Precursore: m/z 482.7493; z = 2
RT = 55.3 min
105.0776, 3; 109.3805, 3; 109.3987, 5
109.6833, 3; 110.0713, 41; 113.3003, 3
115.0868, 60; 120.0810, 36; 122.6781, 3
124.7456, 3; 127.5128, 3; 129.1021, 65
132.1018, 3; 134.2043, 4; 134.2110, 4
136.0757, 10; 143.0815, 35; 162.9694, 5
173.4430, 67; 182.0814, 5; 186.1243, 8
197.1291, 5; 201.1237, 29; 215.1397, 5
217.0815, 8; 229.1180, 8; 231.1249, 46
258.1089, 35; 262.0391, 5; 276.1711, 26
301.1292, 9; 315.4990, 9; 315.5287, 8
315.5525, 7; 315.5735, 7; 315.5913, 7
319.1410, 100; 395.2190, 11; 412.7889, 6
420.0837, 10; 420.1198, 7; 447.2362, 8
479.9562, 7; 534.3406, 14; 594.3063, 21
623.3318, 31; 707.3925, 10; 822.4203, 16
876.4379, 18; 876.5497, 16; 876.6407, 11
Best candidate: AADIFKHY
Chance of being right: 99%
Other candidates: none
Formula: C46H65N11O12
Mass error: +2.7 ppm
Cleavages seen: 6 of 7
Protein: Cohesin subunit SA-1 (STAG1, Q8WVM7)
Explained peaks: 182.0814 (y1) | 319.1410 (y2) | 447.2362 (y3) | 594.3063 (y4) | 707.3925 (y5) | 822.4203 (y6) | 143.0815 (b2) | 258.1089 (b3) | 301.1292 (y2-H2O) | 876.4379 (y7-NH3) | 115.0868 (a2) | 201.1237 (int(DI-CO)) | 229.1180 (int(DI)) | 276.1711 (int(FK)) | 110.0713 (H immonium) | 120.0810 (F immonium) | 136.0757 (Y immonium)

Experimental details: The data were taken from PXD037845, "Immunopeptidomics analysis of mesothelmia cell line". The sample was taken from Homo sapiens. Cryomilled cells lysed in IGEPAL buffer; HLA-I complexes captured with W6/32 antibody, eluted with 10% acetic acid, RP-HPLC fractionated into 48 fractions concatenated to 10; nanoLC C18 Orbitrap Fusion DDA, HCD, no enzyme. Keep in mind that nobody digested this sample with a protease before measuring it. Instrument of acquisition: Orbitrap Fusion.